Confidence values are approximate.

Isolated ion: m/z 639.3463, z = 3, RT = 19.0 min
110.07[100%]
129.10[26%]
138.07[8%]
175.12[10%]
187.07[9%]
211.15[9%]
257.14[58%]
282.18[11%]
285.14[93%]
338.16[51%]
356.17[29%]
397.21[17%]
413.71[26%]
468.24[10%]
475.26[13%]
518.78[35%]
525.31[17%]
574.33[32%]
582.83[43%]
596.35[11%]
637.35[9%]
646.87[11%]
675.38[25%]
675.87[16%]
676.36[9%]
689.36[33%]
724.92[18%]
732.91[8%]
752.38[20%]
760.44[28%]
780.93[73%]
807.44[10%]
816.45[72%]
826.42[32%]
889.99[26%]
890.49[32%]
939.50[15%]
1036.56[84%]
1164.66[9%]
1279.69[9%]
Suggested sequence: HFAPLADKPLHDVATQR (confidence 0.99)
Modifications: none
Monoisotopic mass: 1915.0064 Da
Protein match: Glycolate oxidase iron-sulfur subunit (C3Y92_09505, A0A4P6HKI9)
Neutral mass: 1915.017 Da
Stretches of unproven order: P4-A6, A14-Q16
Matched peaks:
* 110.07 = immonium H
* 175.12 = y(1)
* 187.07 = internal AD
* 211.15 = internal PL
* 257.14 = a(2)
* 282.18 = internal APL
* 285.14 = b(2)
* 338.16 = b(3)-H2O
* 356.17 = b(3)
* 413.71 = y(7)²⁺
* 475.26 = y(4)
* 518.78 = y(9)²⁺
* 525.31 = internal PLADK
* 574.33 = y(5)
* 582.83 = y(10)²⁺
* 637.35 = b(6)
* 689.36 = y(6)
* 752.38 = b(7)
* 780.93 = y(14)²⁺
* 807.44 = y(15)-H2O²⁺
* 816.45 = y(15)²⁺
* 826.42 = y(7)
* 889.99 = y(16)²⁺
* 890.49 = y(16)²⁺ 13C
* 939.50 = y(8)
* 1036.56 = y(9)
* 1164.66 = y(10)

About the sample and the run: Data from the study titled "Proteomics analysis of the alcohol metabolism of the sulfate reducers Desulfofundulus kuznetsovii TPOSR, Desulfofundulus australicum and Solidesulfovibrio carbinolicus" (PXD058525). Experimental condition: material: cells; genotype: wild type; treatment: electron donor: methanol; dose: 20 mM; medium: sulfate basal medium with cobalt and vitamin B12; time: mid-exponential phase. The peptides result from digestion with trypsin. Instrument = Orbitrap Exploris 480; fragmentation = HCD.